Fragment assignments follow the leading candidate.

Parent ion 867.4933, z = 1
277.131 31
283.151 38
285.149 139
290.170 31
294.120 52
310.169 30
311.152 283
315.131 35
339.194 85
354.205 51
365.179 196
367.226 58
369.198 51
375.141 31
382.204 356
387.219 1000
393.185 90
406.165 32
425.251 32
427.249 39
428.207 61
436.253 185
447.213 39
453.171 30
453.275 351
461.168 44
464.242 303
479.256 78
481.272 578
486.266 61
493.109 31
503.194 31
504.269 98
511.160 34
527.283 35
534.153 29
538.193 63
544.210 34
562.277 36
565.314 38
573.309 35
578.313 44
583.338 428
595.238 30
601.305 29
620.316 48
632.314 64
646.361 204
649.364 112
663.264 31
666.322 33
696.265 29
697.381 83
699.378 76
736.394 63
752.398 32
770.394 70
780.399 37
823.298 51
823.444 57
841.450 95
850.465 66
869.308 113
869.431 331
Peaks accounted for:
* 290.170 = y(3)
* 387.219 = y(4)
* 583.338 = y(6)
* 697.381 = y(7)
* 285.149 = b(3)
* 382.204 = b(4)
* 481.272 = b(5)
* 578.313 = b(6)
* 649.364 = b(7)
* 736.394 = b(8)
* 365.179 = b(4)-NH3
* 464.242 = b(5)-NH3
* 354.205 = a(4)
* 453.275 = a(5)
* 850.465 = prec-NH3
Peptide matches: {"VANPVPASL": "99%"}
Mods: none; Chemical formula: C39H66N10O12; Calculated monoisotopic mass: 866.4862 Da; Intensity explained: 54%; Source protein: BCL-6 corepressor-like protein 1 (BCORL1, Q5H9F3); Protein positions: 720-728; Order not shown by the fragments: V1-A2

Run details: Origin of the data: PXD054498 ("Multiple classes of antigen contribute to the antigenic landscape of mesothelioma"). Origin (species): Homo sapiens. Pleural effusion cells lysed; HLA class I complexes immunoprecipitated with W6/32 on Protein A resin, eluted with 10% acetic acid, filtered through a 5 kDa cutoff; Evosep One Whisper 20 SPD, timsTOF Pro 2 DDA with iRT peptides. Recorded for this sample: material: pleural effusion cells; clinical group: epithelioid malignant pleural mesothelioma; extract: HLA class I peptides (W6/32 immunoprecipitation). Which protease was used? None; the peptides were measured undigested. Mass spectrometer: Bruker Daltonics timsTOF series.